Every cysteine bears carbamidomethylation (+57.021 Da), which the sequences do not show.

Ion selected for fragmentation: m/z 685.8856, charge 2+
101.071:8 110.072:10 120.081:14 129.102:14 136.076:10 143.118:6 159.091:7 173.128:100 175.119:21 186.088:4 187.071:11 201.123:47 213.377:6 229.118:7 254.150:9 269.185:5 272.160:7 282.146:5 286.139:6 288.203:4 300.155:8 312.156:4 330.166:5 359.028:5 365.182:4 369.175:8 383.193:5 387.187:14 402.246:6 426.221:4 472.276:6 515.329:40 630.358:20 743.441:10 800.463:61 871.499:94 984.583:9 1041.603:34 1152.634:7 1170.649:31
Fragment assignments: 175.119 y(1), 288.203 y(2), 402.246 y(3), 515.329 y(4), 630.358 y(5), 743.441 y(6), 800.463 y(7), 871.499 y(8), 984.583 y(9), 1041.603 y(10), 1170.649 y(11), 201.123 b(2), 330.166 b(3), 387.187 b(4), 1152.634 y(11)-H2O, 312.156 b(3)-H2O, 369.175 b(4)-H2O, 173.128 a(2), 187.071 internal EG, 229.118 internal VE, 282.146 internal EGI-H2O, 286.139 internal VEG, 300.155 internal EGI
Best hit: TVEGIAGLDINIR
How sure: 99%
PTMs: none; Formula: C59H103N17O20; Precursor mass error: +0.1 ppm; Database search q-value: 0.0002

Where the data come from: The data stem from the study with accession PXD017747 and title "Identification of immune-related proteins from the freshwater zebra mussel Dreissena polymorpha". Material from Dreissena polymorpha was analysed. Cleavage enzyme: trypsin. Source instrument: Q Exactive HF.